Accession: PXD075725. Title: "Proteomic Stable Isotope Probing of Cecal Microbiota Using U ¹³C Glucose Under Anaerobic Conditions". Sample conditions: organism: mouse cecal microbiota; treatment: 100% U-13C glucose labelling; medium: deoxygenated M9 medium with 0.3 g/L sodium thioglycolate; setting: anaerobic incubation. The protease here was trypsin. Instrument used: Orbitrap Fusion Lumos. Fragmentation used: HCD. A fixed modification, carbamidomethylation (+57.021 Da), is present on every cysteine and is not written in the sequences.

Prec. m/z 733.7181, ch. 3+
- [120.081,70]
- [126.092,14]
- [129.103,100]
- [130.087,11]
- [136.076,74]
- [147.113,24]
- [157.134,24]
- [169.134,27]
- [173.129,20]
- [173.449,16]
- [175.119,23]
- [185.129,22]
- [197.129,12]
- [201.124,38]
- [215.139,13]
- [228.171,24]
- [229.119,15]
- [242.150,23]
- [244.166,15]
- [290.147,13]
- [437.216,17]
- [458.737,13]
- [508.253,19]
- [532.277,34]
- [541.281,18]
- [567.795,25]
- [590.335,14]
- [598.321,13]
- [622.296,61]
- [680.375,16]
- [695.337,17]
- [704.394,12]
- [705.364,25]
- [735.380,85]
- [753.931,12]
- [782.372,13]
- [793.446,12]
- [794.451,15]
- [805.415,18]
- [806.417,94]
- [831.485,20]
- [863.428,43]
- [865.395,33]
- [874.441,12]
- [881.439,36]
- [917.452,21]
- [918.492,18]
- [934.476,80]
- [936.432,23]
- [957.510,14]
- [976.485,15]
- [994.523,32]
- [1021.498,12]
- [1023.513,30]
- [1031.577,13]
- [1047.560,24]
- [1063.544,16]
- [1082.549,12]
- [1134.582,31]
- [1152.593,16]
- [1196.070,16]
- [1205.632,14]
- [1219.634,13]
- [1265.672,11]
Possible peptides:
1. SVEHEISVISALQAINAFDR - 0.99
Modified residues: none
Theoretical neutral mass: 2198.1331 Da
Matched intensity: 58%
Bonds covered: 14 of 19
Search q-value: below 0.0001
Measured neutral mass: 2198.132 Da
Residues whose order the peaks leave open: S1-I6
Annotated peaks:
175.119 → y1
290.147 → y2
437.216 → y3
508.253 → y4
622.296 → y5
735.380 → y6
806.417 → y7
934.476 → y8
1047.560 → y9
1205.632 → y11
695.337 → b6
782.372 → b7
881.439 → b8
994.523 → b9
541.281 → b10++
1152.593 → b11
1265.672 → b12
917.452 → y8-NH3
458.737 → y8-H2O++
863.428 → b8-H2O
1063.544 → b10-H2O
532.277 → b10-H2O++
1134.582 → b11-H2O
567.795 → b11-H2O++
157.134 → internal AL-CO
173.129 → internal IS-CO
185.129 → internal AL
201.124 → internal IS
229.119 → internal VE
242.150 → internal LQ
120.081 → imm(F)